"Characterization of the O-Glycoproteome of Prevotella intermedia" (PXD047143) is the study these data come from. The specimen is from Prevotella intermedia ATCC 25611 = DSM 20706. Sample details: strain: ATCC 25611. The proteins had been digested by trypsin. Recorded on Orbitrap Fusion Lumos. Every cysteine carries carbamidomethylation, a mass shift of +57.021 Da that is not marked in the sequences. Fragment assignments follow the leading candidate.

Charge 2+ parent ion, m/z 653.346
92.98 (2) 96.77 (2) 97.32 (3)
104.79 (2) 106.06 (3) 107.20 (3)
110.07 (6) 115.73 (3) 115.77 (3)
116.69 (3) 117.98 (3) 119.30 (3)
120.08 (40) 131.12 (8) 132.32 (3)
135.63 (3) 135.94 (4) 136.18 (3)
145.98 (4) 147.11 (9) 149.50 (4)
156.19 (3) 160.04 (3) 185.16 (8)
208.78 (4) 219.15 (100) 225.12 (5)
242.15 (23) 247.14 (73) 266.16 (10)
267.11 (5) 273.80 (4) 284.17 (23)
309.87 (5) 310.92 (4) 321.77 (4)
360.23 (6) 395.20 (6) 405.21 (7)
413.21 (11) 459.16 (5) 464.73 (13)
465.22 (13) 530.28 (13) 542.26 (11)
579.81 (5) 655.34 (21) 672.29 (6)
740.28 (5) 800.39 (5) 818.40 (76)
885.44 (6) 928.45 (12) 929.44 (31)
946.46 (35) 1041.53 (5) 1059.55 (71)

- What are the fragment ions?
  y1 +K = 147.11, y2 +H = 284.17, y3 +E = 413.21, y4 +E = 542.26, y5 +L = 655.34, y6 +Y = 818.40, y7 +Q = 946.46, y8 +I = 1059.55, y8++ = 530.28, y9++ +V = 579.81, b2 +FV = 247.14, b3 +I = 360.23, y2-H2O = 266.16, y3-H2O = 395.20, y6-H2O = 800.39, y7-H2O = 928.45, y7-NH3 = 929.44, y7-H2O++ = 464.73, y7-NH3++ = 465.22, y8-H2O = 1041.53, a2 = 219.15, int. IQ = 242.15, int. EH = 267.11, int. IQY = 405.21, Imm-H = 110.07, Imm-F = 120.08

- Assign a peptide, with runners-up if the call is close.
  #1 FVIQYLEEHK (confidence 99%)

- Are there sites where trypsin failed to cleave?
  The peptide contains none.